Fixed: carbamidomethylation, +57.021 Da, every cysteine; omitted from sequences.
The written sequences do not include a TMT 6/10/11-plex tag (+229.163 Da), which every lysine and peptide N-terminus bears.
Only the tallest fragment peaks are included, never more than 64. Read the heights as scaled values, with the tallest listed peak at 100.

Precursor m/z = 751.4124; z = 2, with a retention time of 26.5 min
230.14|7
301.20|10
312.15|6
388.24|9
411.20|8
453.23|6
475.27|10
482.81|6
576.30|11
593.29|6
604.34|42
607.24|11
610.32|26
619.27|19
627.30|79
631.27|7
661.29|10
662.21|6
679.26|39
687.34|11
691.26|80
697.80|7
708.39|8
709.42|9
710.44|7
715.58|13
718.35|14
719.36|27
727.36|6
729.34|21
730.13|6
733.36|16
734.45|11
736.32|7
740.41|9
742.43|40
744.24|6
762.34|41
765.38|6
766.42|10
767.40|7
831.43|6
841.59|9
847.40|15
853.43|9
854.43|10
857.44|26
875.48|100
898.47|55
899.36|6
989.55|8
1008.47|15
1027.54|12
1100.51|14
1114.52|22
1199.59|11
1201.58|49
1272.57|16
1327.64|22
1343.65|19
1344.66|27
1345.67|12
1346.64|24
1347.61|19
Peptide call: ASSEGTIPQVQR
Assignment confidence: 0.99
Modifications: only the fixed ones
Elemental formula: C60[13C]4H109N18[15N]O22
Precursor error: +0.2 ppm
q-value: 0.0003
From protein: U3 small nucleolar RNA-associated protein 14 homolog A (UTP14A, Q9BVJ6)
Residues: 478-489
Peak assignments:
b1: 301.20
b2: 388.24
b3: 475.27
a4: 576.30
b4: 604.34
y5-NH3: 610.32
y5: 627.30
b5: 661.29
y6: 740.41
parent-H2O^2: 742.43
b6-H2O: 744.24
b6: 762.34
y7: 841.59
a7: 847.40
b7-H2O: 857.44
b7: 875.48
y8: 898.47
y8 M+1: 899.36
y9: 1027.54
b9: 1100.51
y10: 1114.52
b10: 1199.59
y11: 1201.58
b11: 1327.64

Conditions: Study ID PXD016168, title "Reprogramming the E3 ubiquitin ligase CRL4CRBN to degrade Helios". Sampled organism(s): Homo sapiens. Digestion: trypsin. Setup: Orbitrap Fusion Lumos, CID. The fragment scans are low resolution (about ±0.5 m/z).